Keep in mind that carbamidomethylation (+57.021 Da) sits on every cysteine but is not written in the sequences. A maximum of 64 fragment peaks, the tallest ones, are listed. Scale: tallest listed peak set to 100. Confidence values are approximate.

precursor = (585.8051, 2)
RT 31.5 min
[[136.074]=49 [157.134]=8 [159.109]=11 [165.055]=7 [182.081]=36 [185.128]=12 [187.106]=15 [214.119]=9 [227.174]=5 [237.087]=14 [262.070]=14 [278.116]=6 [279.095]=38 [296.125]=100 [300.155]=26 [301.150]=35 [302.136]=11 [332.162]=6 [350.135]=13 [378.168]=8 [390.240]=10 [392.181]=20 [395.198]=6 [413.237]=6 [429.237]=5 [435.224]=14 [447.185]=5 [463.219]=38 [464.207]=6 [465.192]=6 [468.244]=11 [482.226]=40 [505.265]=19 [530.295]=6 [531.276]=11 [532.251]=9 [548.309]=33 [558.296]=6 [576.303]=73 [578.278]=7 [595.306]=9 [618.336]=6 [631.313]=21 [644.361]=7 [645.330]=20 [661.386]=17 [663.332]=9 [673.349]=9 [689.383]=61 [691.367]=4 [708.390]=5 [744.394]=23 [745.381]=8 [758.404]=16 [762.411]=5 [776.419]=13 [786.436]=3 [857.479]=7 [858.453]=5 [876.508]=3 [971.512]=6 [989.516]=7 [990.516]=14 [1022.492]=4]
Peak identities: 136.07 is immonium Y, 157.13 is a2, 182.08 is y1, 185.13 is b2, 187.11 is internal-SV, 214.12 is internal-VN, 227.17 is internal-LI, 278.12 is y2-H2O, 279.10 is y2-NH3, 296.13 is y2, 300.16 is b3, 301.15 is internal-SVN, 350.14 is internal-ADY, 378.17 is y3-NH3, 390.24 is internal-YLI, 392.18 is internal-DYL, 395.20 is y3, 435.22 is a4, 463.22 is b4, 464.21 is y4-H2O, 465.19 is y4-NH3, 482.23 is y4, 505.27 is internal-DYLI, 548.31 is a5, 558.30 is b5-H2O, 576.30 is b5, 578.28 is y5-NH3, 595.31 is y5, 689.38 is b6, 691.37 is y6-NH3, 708.39 is y6, 758.40 is b7-H2O, 776.42 is b7, 857.48 is b8-H2O, 971.51 is b9-H2O, 989.52 is b9
Peptide matches: {"LADYLISVNY": "very high"}
Molecular formula: C55H83N11O17
Precursor error: -1.0 ppm
Share of listed intensity explained: 74%
Backbone bonds with an ion: 8 of 9
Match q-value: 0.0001
Neutral mass: 1169.596 Da
Order not fixed by the main ion series: L1-A2

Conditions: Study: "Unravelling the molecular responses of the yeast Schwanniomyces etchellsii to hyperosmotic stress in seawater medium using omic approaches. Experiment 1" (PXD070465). Sample details: organism: Schwanniomyces etchellsii; strain: CECT 11406; material: yeast cells. Cleavage enzyme: trypsin. Instrument | TripleTOF 6600+.